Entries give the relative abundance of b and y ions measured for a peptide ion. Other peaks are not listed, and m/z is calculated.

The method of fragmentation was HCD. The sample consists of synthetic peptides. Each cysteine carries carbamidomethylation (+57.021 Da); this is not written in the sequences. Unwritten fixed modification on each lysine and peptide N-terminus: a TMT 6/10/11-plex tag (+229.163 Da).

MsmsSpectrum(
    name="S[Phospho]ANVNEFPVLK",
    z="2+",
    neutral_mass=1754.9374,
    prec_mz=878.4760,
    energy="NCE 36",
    msms={376.276: (73, "y1"), 397.169: (19, "b1"), 489.360: (42, "y2"), 582.249: (10, "b3"), 588.428: (7, "y3"), 681.317: (10, "b4"), 685.481: (100, "y4"), 795.360: (6, "b5"), 832.549: (32, "y5"), 924.403: (12, "b6"), 961.592: (12, "y6"), 1071.471: (7, "b7"), 1075.635: (20, "y7"), 1174.703: (7, "y8"), 1359.783: (4, "y10")}
)

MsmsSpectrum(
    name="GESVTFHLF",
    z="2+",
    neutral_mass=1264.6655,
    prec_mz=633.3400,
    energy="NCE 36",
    msms={166.086: (4, "y1"), 279.170: (4, "y2"), 416.229: (9, "y3"), 494.258: (16, "b7++"), 503.266: (10, "b3"), 550.801: (2, "b8++"), 602.335: (22, "b4"), 703.382: (72, "b5"), 850.446: (100, "y7"), 987.510: (3, "b7")}
)

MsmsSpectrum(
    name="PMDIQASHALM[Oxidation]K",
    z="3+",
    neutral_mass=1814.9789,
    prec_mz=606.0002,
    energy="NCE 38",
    msms={376.276: (46, "y1"), 422.749: (14, "y5++"), 458.263: (8, "b2"), 466.265: (3, "y6++"), 501.784: (1, "y7++"), 523.311: (22, "y2"), 555.284: (36, "b8++"), 565.813: (1, "y8++"), 573.290: (100, "b3"), 590.803: (26, "b9++"), 622.355: (3, "y9++"), 636.395: (27, "y3"), 647.345: (5, "b10++"), 686.374: (38, "b4"), 707.432: (24, "y4"), 814.433: (34, "b5"), 844.491: (3, "y5"), 885.470: (30, "b6"), 931.523: (2, "y6"), 972.502: (42, "b7")}
)

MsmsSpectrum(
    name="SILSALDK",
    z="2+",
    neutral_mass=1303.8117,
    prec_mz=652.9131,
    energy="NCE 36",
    msms={317.202: (48, "b1"), 376.276: (100, "y1"), 430.286: (53, "b2"), 491.303: (23, "y2"), 543.370: (44, "b3"), 604.387: (24, "y3"), 630.402: (32, "b4"), 675.424: (24, "y4"), 701.440: (28, "b5"), 762.456: (51, "y5"), 814.524: (18, "b6"), 875.540: (38, "y6"), 929.551: (54, "b7"), 988.624: (15, "y7")}
)

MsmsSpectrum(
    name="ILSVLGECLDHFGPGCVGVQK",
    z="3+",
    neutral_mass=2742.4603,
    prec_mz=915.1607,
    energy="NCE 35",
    msms={343.254: (42, "b1"), 376.276: (47, "y1"), 456.338: (27, "b2"), 504.334: (31, "y2"), 537.302: (7, "y8++"), 543.370: (22, "b3"), 565.813: (5, "y9++"), 603.403: (10, "y3"), 639.347: (5, "y10++"), 642.439: (32, "b4"), 660.424: (54, "y4"), 707.877: (18, "y11++"), 733.897: (57, "b11++"), 755.523: (42, "b5"), 759.493: (18, "y5"), 765.390: (4, "y12++"), 807.432: (17, "b12++"), 812.544: (18, "b6"), 835.942: (29, "b13++"), 901.948: (6, "y14++"), 912.979: (4, "b15++"), 919.523: (12, "y6"), 941.587: (37, "b7"), 976.545: (12, "y7"), 992.995: (7, "b16++"), 994.980: (7, "y16++"), 1042.529: (4, "b17++"), 1051.522: (5, "y17++"), 1073.598: (55, "y8"), 1101.618: (23, "b8"), 1130.619: (100, "y9"), 1201.114: (8, "y20++"), 1214.702: (15, "b9"), 1277.687: (37, "y10"), 1329.729: (81, "b10"), 1466.787: (9, "b11"), 1529.773: (5, "y12")}
)

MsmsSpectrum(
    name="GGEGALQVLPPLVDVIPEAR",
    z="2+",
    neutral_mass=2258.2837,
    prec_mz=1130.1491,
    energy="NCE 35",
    msms={175.119: (8, "y1"), 246.156: (17, "y2"), 287.192: (3, "b1"), 344.213: (3, "b2"), 472.251: (20, "y4"), 473.256: (15, "b3"), 530.277: (8, "b4"), 585.336: (6, "y5"), 601.314: (26, "b5"), 603.348: (3, "y11++"), 684.404: (38, "y6"), 714.398: (23, "b6"), 799.431: (6, "y7"), 842.457: (59, "b7"), 898.499: (3, "y8"), 941.525: (60, "b8"), 1011.583: (2, "y9"), 1054.609: (74, "b9"), 1108.636: (11, "y10"), 1151.662: (1, "b10"), 1205.689: (100, "y11"), 1318.773: (28, "y12"), 1417.841: (15, "y13"), 1545.900: (11, "y14"), 1575.894: (4, "b14"), 1658.984: (7, "y15"), 1674.963: (2, "b15"), 1730.021: (2, "y16"), 1787.043: (6, "y17"), 1788.047: (7, "b16"), 1916.085: (1, "y18"), 1973.107: (1, "y19")}
)

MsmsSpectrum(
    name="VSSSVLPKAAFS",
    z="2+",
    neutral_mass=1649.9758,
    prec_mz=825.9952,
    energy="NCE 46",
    msms={253.118: (2, "y2"), 329.239: (57, "b1"), 416.271: (33, "b2"), 503.303: (33, "b3"), 590.335: (100, "b4"), 628.903: (12, "b8++"), 664.421: (3, "b9++"), 689.403: (55, "b5"), 699.940: (2, "b10++"), 752.450: (4, "y5"), 802.487: (26, "b6"), 849.503: (23, "y6"), 899.540: (2, "b7"), 962.587: (2, "y7")}
)

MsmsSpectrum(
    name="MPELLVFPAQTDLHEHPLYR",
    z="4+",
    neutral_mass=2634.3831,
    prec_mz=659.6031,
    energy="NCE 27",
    msms={175.119: (2, "y1"), 361.211: (2, "b1"), 526.267: (26, "y13+++"), 532.785: (3, "y8++"), 548.319: (6, "y4"), 575.290: (21, "y14+++"), 587.306: (6, "b3"), 640.823: (3, "y10++"), 685.378: (4, "y5"), 700.390: (28, "b4"), 704.852: (6, "y11++"), 740.371: (9, "y12++"), 788.897: (100, "y13++"), 813.474: (36, "b5"), 862.431: (33, "y14++"), 911.965: (9, "y15++"), 912.543: (23, "b6"), 951.480: (2, "y7"), 968.507: (1, "y16++"), 1059.611: (6, "b7")}
)

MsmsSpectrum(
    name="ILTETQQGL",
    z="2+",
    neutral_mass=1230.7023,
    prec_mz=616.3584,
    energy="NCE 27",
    msms={132.102: (13, "y1"), 189.123: (20, "y2"), 317.182: (41, "y3"), 343.254: (12, "b1"), 445.241: (6, "y4"), 456.338: (19, "b2"), 546.288: (5, "y5"), 557.386: (22, "b3"), 686.429: (100, "b4"), 787.476: (59, "b5"), 915.535: (86, "b6"), 1043.593: (9, "b7"), 1100.615: (7, "b8")}
)